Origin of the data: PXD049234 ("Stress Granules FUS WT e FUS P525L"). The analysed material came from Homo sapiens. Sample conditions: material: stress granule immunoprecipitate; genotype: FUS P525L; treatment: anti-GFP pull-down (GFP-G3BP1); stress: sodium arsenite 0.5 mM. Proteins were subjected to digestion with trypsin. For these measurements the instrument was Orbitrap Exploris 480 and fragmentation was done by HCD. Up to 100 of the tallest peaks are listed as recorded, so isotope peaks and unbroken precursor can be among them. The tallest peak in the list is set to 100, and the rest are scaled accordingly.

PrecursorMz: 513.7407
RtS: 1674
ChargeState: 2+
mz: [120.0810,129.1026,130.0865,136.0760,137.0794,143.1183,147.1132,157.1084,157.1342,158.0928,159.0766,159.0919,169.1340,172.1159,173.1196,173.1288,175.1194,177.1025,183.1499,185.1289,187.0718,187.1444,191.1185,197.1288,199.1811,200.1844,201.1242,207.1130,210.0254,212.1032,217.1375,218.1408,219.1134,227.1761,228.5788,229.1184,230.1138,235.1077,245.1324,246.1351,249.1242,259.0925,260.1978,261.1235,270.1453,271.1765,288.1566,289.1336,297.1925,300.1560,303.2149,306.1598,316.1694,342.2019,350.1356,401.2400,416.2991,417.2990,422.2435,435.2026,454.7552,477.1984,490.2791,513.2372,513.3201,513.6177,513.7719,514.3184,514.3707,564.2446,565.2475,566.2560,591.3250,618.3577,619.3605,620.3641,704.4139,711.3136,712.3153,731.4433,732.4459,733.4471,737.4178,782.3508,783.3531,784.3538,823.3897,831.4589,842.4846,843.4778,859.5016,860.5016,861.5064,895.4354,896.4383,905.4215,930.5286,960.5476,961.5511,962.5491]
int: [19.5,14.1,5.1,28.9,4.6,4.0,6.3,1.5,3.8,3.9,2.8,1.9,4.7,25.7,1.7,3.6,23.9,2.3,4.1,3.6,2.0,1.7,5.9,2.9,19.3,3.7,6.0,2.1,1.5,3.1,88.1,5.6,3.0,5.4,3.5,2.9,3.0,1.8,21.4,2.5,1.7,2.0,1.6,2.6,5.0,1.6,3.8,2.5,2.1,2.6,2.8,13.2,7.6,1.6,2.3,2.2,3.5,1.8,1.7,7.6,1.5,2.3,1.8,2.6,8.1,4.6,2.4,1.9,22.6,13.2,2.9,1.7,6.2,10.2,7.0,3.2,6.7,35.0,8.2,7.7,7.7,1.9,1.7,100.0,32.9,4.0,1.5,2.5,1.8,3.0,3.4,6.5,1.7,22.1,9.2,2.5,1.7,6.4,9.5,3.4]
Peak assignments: 175.1194 y1 | 306.1598 y2 | 435.2026 y3 | 564.2446 y4 | 711.3136 y5 | 782.3508 y6 | 895.4354 y7 | 245.1324 b2 | 316.1694 b3 | 157.1084 y1-H2O | 158.0928 y1-NH3 | 289.1336 y2-NH3 | 217.1375 a2 | 157.1342 internal LA-CO | 185.1289 internal LA | 191.1185 internal AF-CO | 219.1134 internal AF | 259.0925 internal EE | 477.1984 internal AFEE | 120.0810 imm(F) | 218.1408 a2 isotope | 246.1351 b2 isotope | 565.2475 y4 isotope | 566.2560 y4 2nd isotope | 712.3153 y5 isotope | 783.3531 y6 isotope | 784.3538 y6 2nd isotope | 896.4383 y7 isotope
Suggested sequence: MLAFEEMR
Confidence: 0.99
Modifications: none | Chemical formula: C44H71N11O13S2 | Share of listed intensity explained: 56% | Bonds covered: 7 of 7 | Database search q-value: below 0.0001 | Taxon: Homo sapiens | Neutral mass: 1025.467 Da
Probable second peptide in the scan: LLDAYTQISDLKR/3 at m/z 512.62, with 227.1761 b2 | 303.2149 y2 | 342.2019 b3 | 416.2991 y3 | 618.3577 y5 | 731.4433 y6 | 859.5016 y7 | 960.5476 y8